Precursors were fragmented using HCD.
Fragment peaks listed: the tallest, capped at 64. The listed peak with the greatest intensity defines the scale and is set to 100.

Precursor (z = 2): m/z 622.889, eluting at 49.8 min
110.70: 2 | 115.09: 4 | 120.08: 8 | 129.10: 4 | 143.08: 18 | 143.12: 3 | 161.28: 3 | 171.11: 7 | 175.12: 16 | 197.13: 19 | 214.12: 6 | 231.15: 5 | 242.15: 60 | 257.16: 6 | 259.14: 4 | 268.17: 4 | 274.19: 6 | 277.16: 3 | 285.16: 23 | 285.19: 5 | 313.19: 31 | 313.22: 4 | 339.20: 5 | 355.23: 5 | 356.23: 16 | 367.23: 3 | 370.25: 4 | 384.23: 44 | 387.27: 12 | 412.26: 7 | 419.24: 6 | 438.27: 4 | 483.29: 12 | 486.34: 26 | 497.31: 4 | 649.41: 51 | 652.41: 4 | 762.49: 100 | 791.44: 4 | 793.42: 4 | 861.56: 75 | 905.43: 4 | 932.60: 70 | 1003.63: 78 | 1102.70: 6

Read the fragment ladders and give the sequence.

At charge 2+, a precursor m/z of 622.889 gives a neutral mass of 1243.763 Da.

y series from the C-terminal end, starting value H2O + H+ (19.018):
y1 175.12: +156.10 = R
y2 274.19: +99.07 = V
y3 387.27: +113.08 = L/I
y4 486.34: +99.07 = V
y5 649.41: +163.07 = Y
y6 762.49: +113.08 = L/I
y7 861.56: +99.07 = V
y8 932.60: +71.04 = A
y9 1003.63: +71.03 = A
y10 1102.70: +99.07 = V
Delta mass, final y ion to intact peptide (MH+): 142.07 = a mass that would fit A + A

Here is the b series, read from the N-terminus and starting from a proton (1.007):
b2 143.08: +142.07 = a mass that would fit A + A
b3 242.15: +99.07 = V
b4 313.19: +71.04 = A
b5 384.23: +71.04 = A
b6 483.29: +99.06 = V

So far the sequence reads {142.07}VAAVLYVLVR, with masses in place of the unread parts. I and L are not distinguished.

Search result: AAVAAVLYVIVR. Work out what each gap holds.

AA accounts for the 142.07 gap (calc. 142.074).
The peptide's calculated mass is 1243.765 Da.

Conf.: 99%
Peak identities: 115.09 a2, 143.08 b2, 143.12 internal-AV-CO, 171.11 internal-AV, 175.12 y1, 242.15 b3, 257.16 y2-NH3, 274.19 y2, 277.16 internal-LY, 313.19 b4, 355.23 internal-AAVL, 356.23 a5, 370.25 y3-NH3, 384.23 b5, 387.27 y3, 483.29 b6, 486.34 y4, 649.41 y5, 762.49 y6, 861.56 y7, 932.60 y8, 1003.63 y9, 1102.70 y10